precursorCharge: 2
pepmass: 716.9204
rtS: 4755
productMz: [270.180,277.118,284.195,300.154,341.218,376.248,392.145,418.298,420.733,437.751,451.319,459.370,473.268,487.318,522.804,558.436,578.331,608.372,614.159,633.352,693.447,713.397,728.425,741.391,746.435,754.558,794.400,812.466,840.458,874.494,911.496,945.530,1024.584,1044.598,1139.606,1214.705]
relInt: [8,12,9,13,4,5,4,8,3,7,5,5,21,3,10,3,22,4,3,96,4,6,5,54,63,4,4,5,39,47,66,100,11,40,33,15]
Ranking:
- (tmtpro)-AQELQAVLGLS - 99%
PTMs: a TMTpro tag on the N-terminus; Chemical formula: C57[13C]7H110N14[15N]2O20; Monoisotopic mass: 1431.8258 Da; Explained intensity: 53%; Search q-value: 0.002; From protein: Importin-4 (IPO4, Q8TEX9); Order not fixed by the main ion series: Q2-E3, L8-G9, L10-S11
Peak annotations:
internal VLG 270.180
internal AVL 284.195
internal AVLG 341.218
b1 376.248
b3 633.352
b4-H2O 728.425
b4 746.435
b5 874.494
b6 945.530
b7 1044.598
b9 1214.705

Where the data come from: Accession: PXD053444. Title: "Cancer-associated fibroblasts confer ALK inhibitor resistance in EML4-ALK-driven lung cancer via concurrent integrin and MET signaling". The biological source of the sample is Homo sapiens. Sample conditions: run type: fraction series; extract: whole proteome (no phospho-enrichment); tmt channels: vehicle (DMSO) or ALK inhibitor (AL1), monoculture or coculture with fibroblasts, 4 replicates each; fraction: 18. The protease used was trypsin. Instrument used: Q Exactive.